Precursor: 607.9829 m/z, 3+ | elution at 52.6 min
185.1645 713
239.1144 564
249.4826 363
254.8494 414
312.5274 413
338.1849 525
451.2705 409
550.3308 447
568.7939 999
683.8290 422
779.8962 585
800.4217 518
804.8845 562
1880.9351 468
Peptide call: THVIVNQPLEGEETQK
Confidence: good, 90%
Error: +0.0 ppm
Intensity explained: 26%
Backbone bonds with an ion: 4 of 15
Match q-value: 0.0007
From protein: Beta/gamma crystallin domain-containing protein 3 (Crybg3, Q80W49)
Protein's organism: Mus musculus
Peak assignments: b2 = 239.1144; b3 = 338.1849; b5 = 550.3308; b4 = 451.2705

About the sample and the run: Source organism: Mus musculus. Digested with trypsin. The instrument was Orbitrap Exploris 480, and the fragmentation method was HCD.